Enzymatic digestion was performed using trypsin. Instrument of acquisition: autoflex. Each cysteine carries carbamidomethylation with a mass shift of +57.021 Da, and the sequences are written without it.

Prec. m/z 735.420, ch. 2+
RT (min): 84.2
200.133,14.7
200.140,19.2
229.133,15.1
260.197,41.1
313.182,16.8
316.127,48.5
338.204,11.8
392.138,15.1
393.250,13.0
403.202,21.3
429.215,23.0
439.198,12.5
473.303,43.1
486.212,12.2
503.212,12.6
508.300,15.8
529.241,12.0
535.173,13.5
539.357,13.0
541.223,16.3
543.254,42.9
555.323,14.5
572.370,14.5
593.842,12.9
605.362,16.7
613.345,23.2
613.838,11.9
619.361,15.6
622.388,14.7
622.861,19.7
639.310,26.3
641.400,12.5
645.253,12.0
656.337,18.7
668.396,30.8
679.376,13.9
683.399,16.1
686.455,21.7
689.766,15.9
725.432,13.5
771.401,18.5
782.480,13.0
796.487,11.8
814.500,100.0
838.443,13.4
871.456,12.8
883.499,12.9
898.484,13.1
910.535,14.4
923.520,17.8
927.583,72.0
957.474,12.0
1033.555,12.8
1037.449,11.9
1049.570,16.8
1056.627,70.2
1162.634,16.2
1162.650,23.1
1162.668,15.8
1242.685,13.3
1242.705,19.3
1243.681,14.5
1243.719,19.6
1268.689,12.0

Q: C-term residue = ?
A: Lysine, K.

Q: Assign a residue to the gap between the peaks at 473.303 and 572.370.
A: The spacing comes out at 99.067. That corresponds to valine (V), residue mass 99.068.

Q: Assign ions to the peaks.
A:
* 260.197 = y2 +LK
* 473.303 = y4 +NV
* 572.370 = y5 +V
* 814.500 = y7 +EL
* 927.583 = y8 +L
* 1056.627 = y9 +E
* 1242.705 = y10 +W
* 543.254 = b4
* 656.337 = b5 +L
* 796.487 = y7-H2O
* 613.345 = y10-NH3²⁺
* 639.310 = b5-NH3
* 200.140 = a2
* 429.215 = internal LWE
* 1243.719 = y10+i

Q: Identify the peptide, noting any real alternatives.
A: NLWELELVNVLK, 0.99

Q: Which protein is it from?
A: Ankyrin repeat and SAM domain-containing protein 1A (ANKS1A, Q92625), residues 804 to 815.

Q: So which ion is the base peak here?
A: m/z 814.500 is y7: the last 7 residues (ELVNVLK), charge 1+.

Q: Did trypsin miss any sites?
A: Zero missed sites.